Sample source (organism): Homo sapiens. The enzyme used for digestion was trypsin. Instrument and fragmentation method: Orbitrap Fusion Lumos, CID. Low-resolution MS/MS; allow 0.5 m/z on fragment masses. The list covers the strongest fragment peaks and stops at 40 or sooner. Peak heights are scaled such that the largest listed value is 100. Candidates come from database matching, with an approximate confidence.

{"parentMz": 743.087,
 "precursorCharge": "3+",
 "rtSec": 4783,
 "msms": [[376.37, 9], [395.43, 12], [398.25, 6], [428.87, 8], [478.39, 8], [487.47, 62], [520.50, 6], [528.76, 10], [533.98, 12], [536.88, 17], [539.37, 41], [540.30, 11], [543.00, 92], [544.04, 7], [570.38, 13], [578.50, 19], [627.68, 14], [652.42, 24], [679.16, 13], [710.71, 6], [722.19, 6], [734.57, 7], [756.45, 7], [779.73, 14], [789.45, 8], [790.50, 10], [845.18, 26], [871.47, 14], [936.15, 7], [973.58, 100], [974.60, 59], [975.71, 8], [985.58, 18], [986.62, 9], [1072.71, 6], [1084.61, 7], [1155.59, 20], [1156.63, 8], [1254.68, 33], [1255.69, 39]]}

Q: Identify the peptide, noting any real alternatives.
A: [+229.1629]-QVIGEDNVAVPSHLYK[+229.1629] (high, 99%)

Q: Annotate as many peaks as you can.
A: y1 at 376.37, y4^2+ at 395.43, y6^2+ at 487.47, b8-18^2+ at 533.98, y7^2+ at 536.88, y2 at 539.37, y2 iso1 at 540.30, b8^2+ at 543.00, b3 at 570.38, b9^2+ at 578.50, b10^2+ at 627.68, y3 at 652.42, y10^2+ at 679.16, b5 at 756.45, y4 at 789.45, b14^2+ at 845.18, b6 at 871.47, y6 at 973.58, y6 iso1 at 974.60, b7 at 985.58, b7 iso1 at 986.62, y7 at 1072.71, b8 at 1084.61, b9 at 1155.59, b9 iso1 at 1156.63, b10 at 1254.68

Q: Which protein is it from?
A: Nuclease EXOG, mitochondrial (EXOG, Q9Y2C4), residues 215 to 230.